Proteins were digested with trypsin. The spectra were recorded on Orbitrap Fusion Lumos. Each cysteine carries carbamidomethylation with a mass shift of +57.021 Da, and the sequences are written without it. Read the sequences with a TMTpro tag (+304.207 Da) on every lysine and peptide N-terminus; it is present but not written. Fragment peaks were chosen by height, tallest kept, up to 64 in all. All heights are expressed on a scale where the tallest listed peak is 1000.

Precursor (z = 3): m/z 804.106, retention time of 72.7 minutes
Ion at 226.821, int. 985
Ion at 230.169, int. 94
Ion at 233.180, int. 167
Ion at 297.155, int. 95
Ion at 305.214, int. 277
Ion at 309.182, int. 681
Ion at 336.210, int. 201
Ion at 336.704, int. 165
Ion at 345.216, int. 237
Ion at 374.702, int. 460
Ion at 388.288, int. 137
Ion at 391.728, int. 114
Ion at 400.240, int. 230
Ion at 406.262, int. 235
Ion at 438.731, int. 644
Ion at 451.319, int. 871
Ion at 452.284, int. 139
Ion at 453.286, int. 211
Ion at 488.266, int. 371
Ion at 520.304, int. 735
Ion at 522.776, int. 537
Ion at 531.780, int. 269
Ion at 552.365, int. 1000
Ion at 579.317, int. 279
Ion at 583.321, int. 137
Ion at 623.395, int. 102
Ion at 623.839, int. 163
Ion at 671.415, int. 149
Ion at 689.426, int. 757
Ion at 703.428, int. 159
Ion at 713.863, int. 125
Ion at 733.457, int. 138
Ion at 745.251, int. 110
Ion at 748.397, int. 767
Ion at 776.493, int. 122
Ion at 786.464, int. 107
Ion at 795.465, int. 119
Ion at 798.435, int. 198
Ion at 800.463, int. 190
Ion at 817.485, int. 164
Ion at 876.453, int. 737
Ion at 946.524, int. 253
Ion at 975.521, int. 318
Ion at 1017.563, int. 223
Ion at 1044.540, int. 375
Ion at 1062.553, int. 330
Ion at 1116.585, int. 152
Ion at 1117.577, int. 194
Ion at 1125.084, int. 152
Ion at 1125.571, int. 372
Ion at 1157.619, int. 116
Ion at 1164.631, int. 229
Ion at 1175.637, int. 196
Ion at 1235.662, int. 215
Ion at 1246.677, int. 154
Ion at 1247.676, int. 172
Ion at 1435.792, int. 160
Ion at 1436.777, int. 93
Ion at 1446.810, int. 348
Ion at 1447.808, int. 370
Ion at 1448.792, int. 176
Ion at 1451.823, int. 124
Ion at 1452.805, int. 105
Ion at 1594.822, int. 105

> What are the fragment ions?
305.214: intact tag, 336.210: y3-H2O 2+, 336.704: y3-NH3 2+, 345.216: y3 2+, 400.240: y4-H2O 2+, 406.262: b1, 451.319: y1, 520.304: b3, 552.365: y2, 671.415: y3-H2O, 689.426: y3, 748.397: b5, 798.435: p-NH3 3+, 800.463: y4-NH3, 817.485: y4, 876.453: b6, 946.524: y5, 975.521: b7, 1017.563: y6, 1044.540: b8-H2O, 1062.553: b8, 1157.619: b9-H2O, 1164.631: y7, 1175.637: b9, 1235.662: y8, 1246.677: b10, 1247.676: b10 iso1, 1435.792: y10

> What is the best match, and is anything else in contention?
TGGPMQVSIAFAEQHTK, probability 0.99

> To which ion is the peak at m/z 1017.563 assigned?
Ion: y6. m/z: 1017.563. Corresponds to the last 6 residues (AEQHTK), charge 1+.